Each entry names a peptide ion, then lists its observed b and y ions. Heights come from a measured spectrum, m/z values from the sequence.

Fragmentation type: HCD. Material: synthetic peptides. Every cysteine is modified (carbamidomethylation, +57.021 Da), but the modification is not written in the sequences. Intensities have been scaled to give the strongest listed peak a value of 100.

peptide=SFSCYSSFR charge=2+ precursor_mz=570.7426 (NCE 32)
175.119 | 7 y1
235.108 | 24 b2
322.140 | 4 b3
322.187 | 3 y2
409.219 | 7 y3
410.176 | 3 y6++
453.692 | 1 y7++
496.251 | 28 y4
659.315 | 44 y5
819.345 | 27 y6
906.377 | 100 y7

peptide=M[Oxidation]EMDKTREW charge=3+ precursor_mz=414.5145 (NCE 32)
205.097 | 18 y1
277.085 | 5 b2
360.195 | 17 y5++
417.709 | 23 y6++
483.229 | 15 y7++
490.241 | 42 y3
591.289 | 100 y4
719.383 | 22 y5
834.410 | 28 y6

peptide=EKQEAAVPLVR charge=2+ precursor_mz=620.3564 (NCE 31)
175.119 | 14 y1
258.145 | 15 b2
274.187 | 3 y2
292.200 | 1 y5++
386.203 | 32 b3
387.271 | 1 y3
484.324 | 92 y4
491.788 | 3 y9++
515.246 | 5 b4
555.835 | 17 y10++
583.393 | 33 y5
586.283 | 3 b5
654.430 | 64 y6
657.320 | 3 b6
725.467 | 83 y7
756.389 | 6 b7
854.509 | 100 y8
966.525 | 5 b9
982.568 | 96 y9

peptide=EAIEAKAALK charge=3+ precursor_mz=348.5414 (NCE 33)
147.113 | 100 y1
201.087 | 8 b2
260.197 | 30 y2
265.687 | 8 y5++
301.205 | 13 y6++
314.171 | 5 b3
331.234 | 28 y3
365.727 | 8 y7++
402.271 | 71 y4
422.269 | 12 y8++
457.787 | 2 y9++
530.366 | 22 y5
601.403 | 35 y6
730.446 | 31 y7

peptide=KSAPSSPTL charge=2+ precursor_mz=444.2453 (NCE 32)
132.102 | 66 y1
216.134 | 6 b2
233.150 | 26 y2
287.171 | 16 b3
330.202 | 45 y3
378.698 | 5 b8++
384.224 | 2 b4
417.234 | 7 y4
471.256 | 9 b5
504.266 | 2 y5
558.288 | 100 b6
601.319 | 7 y6
655.341 | 6 b7
672.356 | 1 y7
756.389 | 36 b8

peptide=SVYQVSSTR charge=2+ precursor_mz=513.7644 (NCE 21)
175.119 | 3 y1
187.108 | 37 b2
276.167 | 2 y2
339.182 | 3 y6++
350.171 | 13 b3
363.199 | 11 y3
420.714 | 100 y7++
450.231 | 56 y4
470.248 | 2 y8++
478.230 | 12 b4
549.299 | 58 y5
577.298 | 11 b5
664.330 | 2 b6
677.358 | 37 y6
840.421 | 69 y7

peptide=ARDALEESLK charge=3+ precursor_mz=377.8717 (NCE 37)
147.113 | 40 y1
172.090 | 4 b3++
207.608 | 1 b4++
228.146 | 9 b2
260.197 | 15 y2
343.172 | 100 b3
347.229 | 18 y3
414.210 | 83 b4
476.271 | 10 y4
527.294 | 21 b5
605.314 | 9 y5
656.336 | 4 b6
718.398 | 1 y6
785.379 | 1 b7

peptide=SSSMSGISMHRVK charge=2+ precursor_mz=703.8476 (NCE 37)
147.113 | 48 y1
262.103 | 35 b3
670.382 | 43 y5
757.414 | 100 y6
927.519 | 41 y8
1014.551 | 74 y9

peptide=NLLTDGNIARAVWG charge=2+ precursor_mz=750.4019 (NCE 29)
228.134 | 81 b2
262.119 | 57 y2
341.218 | 60 b3
361.187 | 4 y3
442.266 | 11 b4
534.793 | 13 b10++
557.293 | 3 b5
570.312 | 22 b11++
588.325 | 10 y5
619.846 | 2 b12++
636.838 | 2 y12++
659.362 | 27 y6
712.886 | 7 b13++
728.357 | 4 b7
772.446 | 9 y7
841.441 | 6 b8
886.489 | 6 y8
912.479 | 11 b9
943.511 | 33 y9
1058.538 | 40 y10
1068.580 | 5 b10
1139.617 | 15 b11
1159.585 | 100 y11
1238.685 | 72 b12
1272.670 | 39 y12